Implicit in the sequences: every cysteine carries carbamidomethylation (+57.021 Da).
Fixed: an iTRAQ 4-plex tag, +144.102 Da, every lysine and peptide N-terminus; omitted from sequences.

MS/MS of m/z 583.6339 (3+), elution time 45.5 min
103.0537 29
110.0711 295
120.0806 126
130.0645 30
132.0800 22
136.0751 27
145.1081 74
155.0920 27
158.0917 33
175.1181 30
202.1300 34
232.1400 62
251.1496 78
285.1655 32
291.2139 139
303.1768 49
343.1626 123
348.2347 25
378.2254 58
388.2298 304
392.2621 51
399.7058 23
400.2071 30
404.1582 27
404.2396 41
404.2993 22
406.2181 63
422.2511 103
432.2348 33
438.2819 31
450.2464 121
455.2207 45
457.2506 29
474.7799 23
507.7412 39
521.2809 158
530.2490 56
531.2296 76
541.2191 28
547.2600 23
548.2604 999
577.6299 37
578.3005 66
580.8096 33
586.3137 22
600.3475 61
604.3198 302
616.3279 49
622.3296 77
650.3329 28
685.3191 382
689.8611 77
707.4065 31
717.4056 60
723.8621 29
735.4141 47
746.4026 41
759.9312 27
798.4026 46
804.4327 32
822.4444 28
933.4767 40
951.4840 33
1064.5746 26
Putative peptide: GTFATLSELHCD(-h2o)K, 0.90
Modified residues: dehydration on D12
Formula: C71[13C]6H121N19[15N]2O23S
Theoretical neutral mass: 1747.8807 Da
Error: -0.5 ppm
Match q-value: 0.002
Organism: Homo sapiens
Neutral mass: 1747.880 Da
Residues whose order the peaks leave open: none
Ion assignments: 110.07 -> imm. H, 120.08 -> imm. F, 145.11 -> cleaved tag, 202.13 -> b1, 251.15 -> internal LH, 285.17 -> b2-18, 291.21 -> y1, 303.18 -> b2, 343.16 -> y4^2, 388.23 -> y2, 399.71 -> y5^2, 422.25 -> a3, 432.23 -> b3-18, 450.25 -> b3, 455.22 -> y6-18^2, 507.74 -> y7^2, 521.28 -> b4, 530.25 -> y3-18, 531.23 -> y3-17, 548.26 -> y3, 577.63 -> parent-18^3, 604.32 -> b5-18, 622.33 -> b5, 685.32 -> y4, 717.41 -> b6-18, 723.86 -> y11^2, 735.41 -> b6, 798.40 -> y5, 804.43 -> b7-18, 822.44 -> b7, 933.48 -> b8-18, 951.48 -> b8, 1064.57 -> b9

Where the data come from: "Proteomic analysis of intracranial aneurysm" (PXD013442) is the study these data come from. The origin of the sample is Homo sapiens. Recorded for this sample: material: brain vessel tissue; groups in itraq mix: control and three intracranial aneurysm subgroups (pooled). The digest was prepared with trypsin. Tandem mass spectra were obtained on LTQ Orbitrap by means of HCD fragmentation.